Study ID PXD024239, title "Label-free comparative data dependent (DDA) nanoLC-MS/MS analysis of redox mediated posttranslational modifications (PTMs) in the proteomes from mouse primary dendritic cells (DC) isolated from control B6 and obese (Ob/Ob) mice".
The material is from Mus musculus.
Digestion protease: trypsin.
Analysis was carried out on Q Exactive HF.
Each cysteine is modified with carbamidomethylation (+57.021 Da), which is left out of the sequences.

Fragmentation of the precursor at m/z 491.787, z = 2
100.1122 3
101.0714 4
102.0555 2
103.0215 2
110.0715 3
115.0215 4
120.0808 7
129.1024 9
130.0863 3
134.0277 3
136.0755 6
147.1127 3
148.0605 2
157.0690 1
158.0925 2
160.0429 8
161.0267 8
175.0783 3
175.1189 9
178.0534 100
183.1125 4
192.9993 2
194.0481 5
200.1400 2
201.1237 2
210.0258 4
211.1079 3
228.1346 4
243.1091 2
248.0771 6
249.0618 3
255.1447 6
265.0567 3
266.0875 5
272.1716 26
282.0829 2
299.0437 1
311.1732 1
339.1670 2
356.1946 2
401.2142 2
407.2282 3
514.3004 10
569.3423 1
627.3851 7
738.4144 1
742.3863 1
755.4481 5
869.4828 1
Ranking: {"LNQLLEPR": "99%"}
Molecular formula: C43H75N13O13 | Share of listed intensity explained: 30%
Assigned peaks: Imm-Q at 101.0714; Imm-E at 102.0555; y1-NH3 at 158.0925; y1 at 175.1189; a2 at 200.1400; b2-NH3 at 211.1079; b2 at 228.1346; y2-NH3 at 255.1447; y2 at 272.1716; b3-NH3 at 339.1670; b3 at 356.1946; y3 at 401.2142; y4 at 514.3004; y5 at 627.3851; y6-NH3 at 738.4144; y6 at 755.4481; y7 at 869.4828